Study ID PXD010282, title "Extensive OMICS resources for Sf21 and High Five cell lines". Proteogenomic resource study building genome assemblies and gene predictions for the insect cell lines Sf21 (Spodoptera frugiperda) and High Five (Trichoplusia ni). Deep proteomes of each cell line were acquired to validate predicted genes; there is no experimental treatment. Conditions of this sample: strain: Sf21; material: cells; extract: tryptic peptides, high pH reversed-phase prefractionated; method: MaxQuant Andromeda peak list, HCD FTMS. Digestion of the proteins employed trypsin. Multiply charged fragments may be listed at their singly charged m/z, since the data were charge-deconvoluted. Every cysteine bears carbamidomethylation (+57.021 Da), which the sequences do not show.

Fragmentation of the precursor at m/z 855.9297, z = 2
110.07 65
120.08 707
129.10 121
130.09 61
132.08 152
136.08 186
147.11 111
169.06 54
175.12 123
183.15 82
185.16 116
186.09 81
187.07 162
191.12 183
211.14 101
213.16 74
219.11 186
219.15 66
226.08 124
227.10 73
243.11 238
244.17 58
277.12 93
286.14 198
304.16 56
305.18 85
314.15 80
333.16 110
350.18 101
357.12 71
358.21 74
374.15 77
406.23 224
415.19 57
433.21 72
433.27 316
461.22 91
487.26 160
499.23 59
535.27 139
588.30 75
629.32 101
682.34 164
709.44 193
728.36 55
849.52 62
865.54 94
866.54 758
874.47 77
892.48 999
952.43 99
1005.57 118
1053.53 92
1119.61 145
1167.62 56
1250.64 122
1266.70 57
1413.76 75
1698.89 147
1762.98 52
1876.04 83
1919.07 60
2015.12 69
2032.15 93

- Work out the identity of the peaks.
  y8 = 892.48, imm F = 120.08, y4 = 406.23, b2 = 219.11, a2 = 191.12, y6 = 682.34, internal PLFE = 487.26, y10 = 1119.61, y5 = 535.27, y11 = 1250.64, y1-H2O = 129.10, y9 = 1005.57, y1 = 147.11, b3 = 333.16, b4 = 461.22, y3 = 305.18, internal ANQ = 314.15, internal NQM = 374.15, y8-H2O = 874.47, internal PLFET = 588.30, internal PLF = 358.21, y1-NH3 = 130.09

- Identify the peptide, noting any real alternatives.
  1. FANQMNIPLFETSAK - 0.99

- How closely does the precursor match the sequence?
  Expected m/z 855.9296; deviation +0.1 ppm.

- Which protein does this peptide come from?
  Ras-related protein Rab-35 (LOC118274477, A0A2H1V4Y7, Spodoptera frugiperda), residues 138 to 152 (other genes whose proteins hold it: 1).

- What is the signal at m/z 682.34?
  m/z 682.34 is due to y6, that is, the last 6 residues (FETSAK), charge 1+.

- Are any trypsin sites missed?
  Missed sites: 0.